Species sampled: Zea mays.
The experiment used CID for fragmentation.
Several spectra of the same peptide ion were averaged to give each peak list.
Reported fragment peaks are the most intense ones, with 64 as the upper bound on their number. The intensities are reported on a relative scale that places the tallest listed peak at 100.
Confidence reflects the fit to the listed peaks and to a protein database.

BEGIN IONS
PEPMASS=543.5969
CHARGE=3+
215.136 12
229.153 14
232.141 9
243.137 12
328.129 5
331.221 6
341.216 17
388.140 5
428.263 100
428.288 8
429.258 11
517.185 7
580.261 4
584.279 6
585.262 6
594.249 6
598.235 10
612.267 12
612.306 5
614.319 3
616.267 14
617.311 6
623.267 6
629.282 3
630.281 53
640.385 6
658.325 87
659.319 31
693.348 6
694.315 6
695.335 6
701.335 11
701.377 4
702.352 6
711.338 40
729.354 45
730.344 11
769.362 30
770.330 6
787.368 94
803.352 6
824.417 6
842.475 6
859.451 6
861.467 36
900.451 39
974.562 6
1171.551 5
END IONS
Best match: IEGSAGDVLEDDPVGR
Posterior probability: 0.99
Formula: C67H109N19O28; Monoisotopic mass: 1627.7689 Da; Residues whose order the peaks leave open: I1-E2, G3-A5, G6-D7, G15-R16
What each peak is:
215.136 → a2
232.141 → y2
243.137 → b2
331.221 → y3
428.263 → y4
612.267 → b7-H2O
630.281 → b7
658.325 → y6
659.319 → y6 isotope
711.338 → b8-H2O
729.354 → b8
769.362 → y7-H2O
770.330 → y7-NH3
787.368 → y7
824.417 → b9-H2O
900.451 → y8
1171.551 → y11